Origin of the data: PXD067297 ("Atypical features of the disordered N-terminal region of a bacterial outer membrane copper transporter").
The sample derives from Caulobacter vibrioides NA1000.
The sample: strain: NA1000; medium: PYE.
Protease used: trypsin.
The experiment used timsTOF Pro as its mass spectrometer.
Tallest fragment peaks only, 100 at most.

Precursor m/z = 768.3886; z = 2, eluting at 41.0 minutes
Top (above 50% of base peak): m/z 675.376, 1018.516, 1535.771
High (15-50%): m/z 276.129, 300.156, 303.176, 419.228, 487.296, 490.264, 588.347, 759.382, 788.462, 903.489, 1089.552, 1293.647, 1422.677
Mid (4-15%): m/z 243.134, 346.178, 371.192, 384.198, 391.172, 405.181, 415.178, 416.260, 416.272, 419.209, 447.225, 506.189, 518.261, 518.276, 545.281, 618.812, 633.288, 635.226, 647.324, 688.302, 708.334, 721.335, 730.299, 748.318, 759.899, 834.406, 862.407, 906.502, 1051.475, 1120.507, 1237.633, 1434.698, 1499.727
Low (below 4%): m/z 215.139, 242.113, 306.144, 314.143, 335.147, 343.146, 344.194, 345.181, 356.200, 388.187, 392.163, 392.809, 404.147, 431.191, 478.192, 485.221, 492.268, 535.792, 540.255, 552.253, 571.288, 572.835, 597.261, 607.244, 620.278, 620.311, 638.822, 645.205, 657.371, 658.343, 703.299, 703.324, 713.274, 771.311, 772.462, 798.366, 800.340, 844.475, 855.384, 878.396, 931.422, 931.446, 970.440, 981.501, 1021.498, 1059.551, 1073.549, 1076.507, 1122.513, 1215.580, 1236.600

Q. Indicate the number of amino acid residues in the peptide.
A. 14 residues in total.

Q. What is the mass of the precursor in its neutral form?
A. 1534.763 Da, which is the difference m/z − 1.00728 multiplied by 2.

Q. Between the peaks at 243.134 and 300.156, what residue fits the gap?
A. The gap comes to 57.022. The residue that fits is glycine (G), residue mass 57.021.

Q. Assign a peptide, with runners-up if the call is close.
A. LEGFADDLSTAIQR
Conf.: 0.99
Could also be: none close

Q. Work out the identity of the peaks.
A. 215.139 [a2]; 243.134 [b2]; 300.156 [b3]; 303.176 [y2]; 416.260 [y3]; 419.228 [a4]; 447.225 [b4]; 487.296 [y4]; 490.264 [a5]; 518.261 [b5]; 545.281 [y10^2+]; 588.347 [y5]; 618.812 [y11^2+]; 633.288 [b6]; 647.324 [y12^2+]; 657.371 [y6-H2O]; 658.343 [y6-NH3]; 675.376 [y6]; 703.324 [y13-NH3^2+]; 730.299 [b7-H2O]; 748.318 [b7]; 759.382 [parent-H2O^2+]; 788.462 [y7]; 903.489 [y8]; 1018.516 [y9]; 1089.552 [y10]; 1120.507 [b11]; 1215.580 [b12-H2O]; 1293.647 [y12]; 1422.677 [y13]; 1535.771 [parent]

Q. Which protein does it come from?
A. TolQ protein (tolQ, A0A0H3CBC4), residues 213 to 226.

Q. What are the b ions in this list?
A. b2, b3, b4, b5, b6, b7 and b11.

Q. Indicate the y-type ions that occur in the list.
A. y2, y3, y4, y5, y6, y7, y8, y9, y10, y11, y12 and y13.